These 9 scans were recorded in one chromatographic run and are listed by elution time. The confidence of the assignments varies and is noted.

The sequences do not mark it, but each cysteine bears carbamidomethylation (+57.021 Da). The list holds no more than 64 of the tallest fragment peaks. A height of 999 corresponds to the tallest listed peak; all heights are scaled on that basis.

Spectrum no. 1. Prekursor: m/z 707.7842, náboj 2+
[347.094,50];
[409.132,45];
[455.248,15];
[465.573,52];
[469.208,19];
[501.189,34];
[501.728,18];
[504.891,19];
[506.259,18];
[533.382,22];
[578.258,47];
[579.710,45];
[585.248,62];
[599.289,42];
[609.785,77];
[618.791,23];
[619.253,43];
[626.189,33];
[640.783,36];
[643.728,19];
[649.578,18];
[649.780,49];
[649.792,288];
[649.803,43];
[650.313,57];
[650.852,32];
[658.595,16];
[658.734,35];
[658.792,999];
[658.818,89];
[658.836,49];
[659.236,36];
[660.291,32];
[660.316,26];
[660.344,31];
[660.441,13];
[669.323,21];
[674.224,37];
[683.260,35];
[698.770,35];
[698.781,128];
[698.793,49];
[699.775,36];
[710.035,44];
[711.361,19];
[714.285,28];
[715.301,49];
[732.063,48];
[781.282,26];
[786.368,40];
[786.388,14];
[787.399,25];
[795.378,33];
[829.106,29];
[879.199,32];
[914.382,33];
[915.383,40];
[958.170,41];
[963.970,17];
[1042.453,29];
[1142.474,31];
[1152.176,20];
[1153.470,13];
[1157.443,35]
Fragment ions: 501.189 is b4; 585.248 is y4; 658.792 is precursor-H3PO4(2+); 683.260 is b6-H2O; 698.781 is precursor-H2O(2+); 714.285 is y5; 1142.474 is b10-H3PO4; 1157.443 is y9
Plausible peptides:
1. EQNEAEERS(+79.97)SR (prob. 55%)
2. EQNEAEERSS(+79.97)R (prob. 45%)
The doubt is over which residue is modified.
Species: Homo sapiens

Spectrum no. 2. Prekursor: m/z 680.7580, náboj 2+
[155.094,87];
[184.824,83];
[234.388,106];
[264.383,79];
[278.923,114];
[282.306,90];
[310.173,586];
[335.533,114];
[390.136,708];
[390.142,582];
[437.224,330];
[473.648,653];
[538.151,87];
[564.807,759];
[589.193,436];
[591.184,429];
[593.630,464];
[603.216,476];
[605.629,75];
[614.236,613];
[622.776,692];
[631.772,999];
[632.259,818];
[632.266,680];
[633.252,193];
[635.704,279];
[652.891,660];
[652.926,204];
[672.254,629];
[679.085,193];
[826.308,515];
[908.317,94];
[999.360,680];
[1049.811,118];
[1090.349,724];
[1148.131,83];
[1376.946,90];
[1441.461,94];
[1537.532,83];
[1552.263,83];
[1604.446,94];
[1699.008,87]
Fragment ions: 390.142 is y2; 437.224 is b4-H3PO4; 614.236 is y4; 631.772 is precursor-H3PO4(2+); 632.259 is b5; 672.254 is precursor-NH3(2+); 826.308 is y6; 1090.349 is y8
Plausible peptides:
1. RNPS(+79.97)PDHSY(+79.97)K (prob. 99%)
PTMs: phosphorylation on S4 and phosphorylation on Y9
Species: Homo sapiens

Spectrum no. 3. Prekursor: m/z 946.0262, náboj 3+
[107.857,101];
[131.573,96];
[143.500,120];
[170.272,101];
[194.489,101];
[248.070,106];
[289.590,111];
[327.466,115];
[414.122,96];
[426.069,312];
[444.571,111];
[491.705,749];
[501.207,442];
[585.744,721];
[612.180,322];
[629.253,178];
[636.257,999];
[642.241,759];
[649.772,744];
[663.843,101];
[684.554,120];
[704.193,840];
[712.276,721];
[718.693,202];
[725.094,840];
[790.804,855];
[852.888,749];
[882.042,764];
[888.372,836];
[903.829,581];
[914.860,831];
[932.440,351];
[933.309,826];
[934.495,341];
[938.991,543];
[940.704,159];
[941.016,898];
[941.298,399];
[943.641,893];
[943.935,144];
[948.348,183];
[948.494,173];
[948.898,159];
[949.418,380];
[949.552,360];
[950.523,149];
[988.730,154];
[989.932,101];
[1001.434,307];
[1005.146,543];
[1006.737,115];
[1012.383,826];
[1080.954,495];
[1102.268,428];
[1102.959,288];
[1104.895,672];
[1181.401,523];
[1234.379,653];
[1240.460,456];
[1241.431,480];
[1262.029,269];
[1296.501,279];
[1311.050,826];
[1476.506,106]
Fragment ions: 491.705 is b8(2+); 501.207 is b4; 585.744 is b10(2+); 629.253 is b5; 649.772 is b11(2+); 903.829 is b16-H2O(2+); 1001.434 is y9-H3PO4; 1012.383 is y8; 1296.501 is b23-H3PO4(2+)
Plausible peptides:
1. NDRDQHTDSTQSANS(+79.97)SPDEDT(+79.97)EVK (prob. 35%)
2. NDRDQHTDSTQSANS(+79.97)S(+79.97)PDEDTEVK (prob. 25%)
3. NDRDQHTDSTQSANSS(+79.97)PDEDT(+79.97)EVK (prob. 20%)
4. NDRDQHTDSTQS(+79.97)ANSS(+79.97)PDEDTEVK (prob. 5%)
The doubt is over which residue is modified.
Species: Homo sapiens

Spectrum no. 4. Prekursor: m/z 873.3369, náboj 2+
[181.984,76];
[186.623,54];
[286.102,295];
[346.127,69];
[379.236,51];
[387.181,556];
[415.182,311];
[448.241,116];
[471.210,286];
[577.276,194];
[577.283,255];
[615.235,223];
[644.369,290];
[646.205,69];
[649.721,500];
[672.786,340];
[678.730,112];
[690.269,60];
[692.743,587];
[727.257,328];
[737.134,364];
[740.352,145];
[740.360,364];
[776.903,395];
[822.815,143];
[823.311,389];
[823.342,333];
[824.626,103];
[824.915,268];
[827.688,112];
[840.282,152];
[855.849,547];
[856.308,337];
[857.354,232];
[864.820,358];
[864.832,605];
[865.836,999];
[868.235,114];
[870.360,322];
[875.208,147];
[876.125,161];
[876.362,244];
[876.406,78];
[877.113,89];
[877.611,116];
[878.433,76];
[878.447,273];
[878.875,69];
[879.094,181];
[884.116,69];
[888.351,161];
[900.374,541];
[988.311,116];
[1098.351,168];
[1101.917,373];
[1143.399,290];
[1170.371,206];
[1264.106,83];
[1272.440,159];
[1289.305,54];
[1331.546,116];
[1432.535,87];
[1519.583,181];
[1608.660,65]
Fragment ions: 415.182 is b4; 448.241 is y4; 577.283 is y5; 740.352 is y6; 822.815 is y13(2+); 864.820 is precursor-NH3(2+); 900.374 is y7; 988.311 is b8-H2O; 1143.399 is y8; 1432.535 is y11
Plausible peptides:
1. TPDTSTY(+79.97)CYETAEK (prob. 99%)
PTMs: phosphorylation on Y7
Species: Homo sapiens

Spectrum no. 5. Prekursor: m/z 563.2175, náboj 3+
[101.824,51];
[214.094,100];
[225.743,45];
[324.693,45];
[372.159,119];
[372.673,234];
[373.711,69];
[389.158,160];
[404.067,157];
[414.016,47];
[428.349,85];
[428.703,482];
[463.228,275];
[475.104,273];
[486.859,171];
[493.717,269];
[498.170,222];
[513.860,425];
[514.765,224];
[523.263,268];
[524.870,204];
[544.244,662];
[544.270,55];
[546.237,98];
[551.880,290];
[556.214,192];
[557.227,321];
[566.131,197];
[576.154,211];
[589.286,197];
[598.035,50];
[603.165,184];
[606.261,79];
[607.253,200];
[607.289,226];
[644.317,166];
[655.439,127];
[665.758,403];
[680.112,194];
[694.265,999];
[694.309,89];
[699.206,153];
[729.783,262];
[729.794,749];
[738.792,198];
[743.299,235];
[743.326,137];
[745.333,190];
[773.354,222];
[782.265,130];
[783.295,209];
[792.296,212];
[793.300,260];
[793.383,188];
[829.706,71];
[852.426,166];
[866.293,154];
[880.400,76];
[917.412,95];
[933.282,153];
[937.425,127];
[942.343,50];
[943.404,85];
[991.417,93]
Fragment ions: 372.159 is y6(2+); 389.158 is y3-NH3; 428.703 is y7(2+); 475.104 is internal-Y(+79.97)CA; 486.859 is y12(3+); 524.870 is y13(3+); 544.244 is y9(2+); 606.261 is y5; 665.758 is y10(2+); 694.265 is y11(2+); 729.783 is y12(2+); 743.326 is y6
Plausible peptides:
1. DNAGY(+79.97)CALHEACAR (prob. 99%)
PTMs: phosphorylation on Y5
Species: Homo sapiens

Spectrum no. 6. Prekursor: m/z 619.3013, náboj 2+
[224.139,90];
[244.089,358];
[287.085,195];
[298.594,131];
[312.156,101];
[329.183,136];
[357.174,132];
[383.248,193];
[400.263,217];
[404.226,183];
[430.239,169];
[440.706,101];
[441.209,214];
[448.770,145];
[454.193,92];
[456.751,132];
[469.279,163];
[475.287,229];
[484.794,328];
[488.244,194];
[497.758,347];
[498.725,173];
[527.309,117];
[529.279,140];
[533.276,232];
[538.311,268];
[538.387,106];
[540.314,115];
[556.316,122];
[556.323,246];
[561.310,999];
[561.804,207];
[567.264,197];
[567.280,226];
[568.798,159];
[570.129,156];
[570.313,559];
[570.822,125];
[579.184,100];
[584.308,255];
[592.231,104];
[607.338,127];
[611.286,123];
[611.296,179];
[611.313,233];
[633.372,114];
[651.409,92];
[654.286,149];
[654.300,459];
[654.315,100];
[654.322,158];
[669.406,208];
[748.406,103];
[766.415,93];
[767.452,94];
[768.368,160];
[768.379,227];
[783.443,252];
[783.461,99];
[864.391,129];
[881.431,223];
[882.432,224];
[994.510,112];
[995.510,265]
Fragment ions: 244.089 is b3; 329.183 is a4; 357.174 is b4; 383.248 is y3-NH3; 400.263 is y3; 441.209 is y7(2+); 448.770 is y8-H3PO4(2+); 454.193 is b5-NH3; 469.279 is y4-H3PO4; 497.758 is y8(2+); 533.276 is y9(2+); 556.323 is y5-H3PO4; 567.264 is y4; 567.280 is b6-NH3; 570.313 is precursor-H3PO4(2+); 584.308 is b6; 654.300 is y5; 654.315 is b7-NH3; 669.406 is y6-H3PO4; 783.443 is y7-H3PO4; 864.391 is y7-NH3; 881.431 is y7; 882.432 is y7 isotope; 994.510 is y8
Plausible peptides:
1. GDALNLSS(+79.97)PKR (prob. 99%)
PTMs: phosphorylation on S8

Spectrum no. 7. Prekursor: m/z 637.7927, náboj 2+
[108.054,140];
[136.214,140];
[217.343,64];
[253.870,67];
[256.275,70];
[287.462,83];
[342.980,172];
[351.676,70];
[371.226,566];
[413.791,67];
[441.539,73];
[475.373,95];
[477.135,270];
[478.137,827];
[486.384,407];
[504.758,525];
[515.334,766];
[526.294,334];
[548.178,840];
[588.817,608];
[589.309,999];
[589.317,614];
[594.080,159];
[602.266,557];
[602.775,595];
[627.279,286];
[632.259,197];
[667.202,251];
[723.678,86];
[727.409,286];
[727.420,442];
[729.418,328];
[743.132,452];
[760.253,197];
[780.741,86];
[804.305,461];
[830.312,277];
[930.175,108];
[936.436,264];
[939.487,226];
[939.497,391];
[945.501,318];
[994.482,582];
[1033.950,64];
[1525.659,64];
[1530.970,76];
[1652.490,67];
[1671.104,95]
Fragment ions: 477.135 is internal-PS(+79.97)PD; 504.758 is y9-H3PO4(2+); 515.334 is y4; 548.178 is b5; 602.266 is y10(2+); 727.409 is y6; 760.253 is b7; 939.487 is y8
Plausible peptides:
1. APS(+79.97)PDPDLVQR (prob. 99%)
PTMs: phosphorylation on S3
Species: Homo sapiens

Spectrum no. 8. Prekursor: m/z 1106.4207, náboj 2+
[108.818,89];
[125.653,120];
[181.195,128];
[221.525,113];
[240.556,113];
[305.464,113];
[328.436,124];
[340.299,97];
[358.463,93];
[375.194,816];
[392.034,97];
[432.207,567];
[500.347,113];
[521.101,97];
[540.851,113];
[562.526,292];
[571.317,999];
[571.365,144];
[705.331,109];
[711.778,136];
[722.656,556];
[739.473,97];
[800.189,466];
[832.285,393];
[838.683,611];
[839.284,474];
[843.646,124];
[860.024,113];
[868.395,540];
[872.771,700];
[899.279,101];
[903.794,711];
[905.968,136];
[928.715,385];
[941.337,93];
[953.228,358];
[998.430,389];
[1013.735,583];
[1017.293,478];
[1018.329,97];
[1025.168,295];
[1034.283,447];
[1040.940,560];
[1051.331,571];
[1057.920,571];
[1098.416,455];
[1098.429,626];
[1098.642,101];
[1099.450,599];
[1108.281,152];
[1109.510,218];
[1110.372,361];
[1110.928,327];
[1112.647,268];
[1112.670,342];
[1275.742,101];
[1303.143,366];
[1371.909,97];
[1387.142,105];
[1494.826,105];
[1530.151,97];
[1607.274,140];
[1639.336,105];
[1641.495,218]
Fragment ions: 375.194 is y3; 571.317 is y5; 1641.495 is b12
Plausible peptides:
1. FYDANY(+79.97)DGKEY(+79.97)DPVEAR (prob. 35%)
2. FY(+79.97)DANY(+79.97)DGKEYDPVEAR (prob. 10%)
3. FY(+79.97)DANYDGKEY(+79.97)DPVEAR (prob. 10%)
The doubt is over which residue is modified.

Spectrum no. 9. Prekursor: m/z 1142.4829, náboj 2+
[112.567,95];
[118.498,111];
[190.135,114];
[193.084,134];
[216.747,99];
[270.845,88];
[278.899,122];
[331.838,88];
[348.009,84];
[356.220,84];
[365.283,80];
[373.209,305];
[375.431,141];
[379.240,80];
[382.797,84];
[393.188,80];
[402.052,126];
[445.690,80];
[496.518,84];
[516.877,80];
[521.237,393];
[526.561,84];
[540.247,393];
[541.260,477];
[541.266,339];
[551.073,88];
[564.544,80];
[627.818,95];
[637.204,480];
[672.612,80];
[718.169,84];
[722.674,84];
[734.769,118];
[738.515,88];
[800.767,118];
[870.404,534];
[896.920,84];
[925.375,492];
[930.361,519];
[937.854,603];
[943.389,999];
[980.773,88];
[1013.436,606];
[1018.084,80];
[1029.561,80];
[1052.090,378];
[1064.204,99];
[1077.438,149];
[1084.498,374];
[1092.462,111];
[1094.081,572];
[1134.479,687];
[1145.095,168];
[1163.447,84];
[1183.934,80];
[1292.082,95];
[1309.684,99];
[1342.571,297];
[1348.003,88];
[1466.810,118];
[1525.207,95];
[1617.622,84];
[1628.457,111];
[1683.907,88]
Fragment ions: 373.209 is y3; 925.375 is b8-H2O; 943.389 is b8; 1013.436 is y18(2+); 1084.498 is y10
Plausible peptides:
1. EEPLSEEEPCTSTAIAS(+79.97)PEK (prob. 55%)

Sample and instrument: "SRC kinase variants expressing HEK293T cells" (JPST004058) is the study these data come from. In terms of species, the sample is from Homo sapiens. Experimental condition: strain: HEK293T; material: cell lysate; extract: TiO2 phosphopeptide enrichment. Protease for the digest: trypsin.